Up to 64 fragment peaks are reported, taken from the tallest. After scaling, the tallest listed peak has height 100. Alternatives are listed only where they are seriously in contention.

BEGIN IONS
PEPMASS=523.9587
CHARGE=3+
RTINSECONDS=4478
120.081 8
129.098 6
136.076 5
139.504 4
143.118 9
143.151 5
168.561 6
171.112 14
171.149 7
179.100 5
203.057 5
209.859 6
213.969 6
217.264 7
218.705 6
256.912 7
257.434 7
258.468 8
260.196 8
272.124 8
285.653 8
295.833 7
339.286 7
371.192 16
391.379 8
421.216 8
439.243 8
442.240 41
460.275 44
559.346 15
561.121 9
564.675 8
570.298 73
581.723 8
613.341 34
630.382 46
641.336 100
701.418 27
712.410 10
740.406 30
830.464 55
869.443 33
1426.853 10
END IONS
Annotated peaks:
y2 +LK: 260.20
y4 +AE: 460.28
y5 +V: 559.35
y6 +A: 630.38
y7 +A: 701.42
y8 +E: 830.46
b4: 442.24
b5 +Q: 570.30
b5++: 285.65
b6 +A: 641.34
b7 +V: 740.41
b8 +E: 869.44
a6: 613.34
a7: 712.41
internal GI-CO: 143.12
internal GI: 171.11
internal EAA: 272.12
internal AVEA: 371.19
Best match: RGIDQAVEAAVAELK
Chance of being right: 99%
PTMs: none
Elemental formula: C67H116N20O23
Monoisotopic mass: 1568.8522 Da
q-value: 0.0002
Species: Candidatus Thiodictyon
Order taken from the database: R1-D4, A12-E13, L14-K15

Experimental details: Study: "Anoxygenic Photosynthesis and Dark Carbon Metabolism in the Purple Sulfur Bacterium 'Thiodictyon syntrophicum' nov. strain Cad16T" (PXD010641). Sample species: Candidatus Thiodictyon syntrophicum str. Cad16. Experimental condition: strain: Cad16T; genome: GCA_002813775.1; material: cells from in situ dialysis bag culture; medium: autotrophic Pfennig's medium II; setting: Lake Cadagno chemocline, in situ. The proteins underwent trypsin digestion. Mass spectrometer Q Exactive, fragmentation HCD.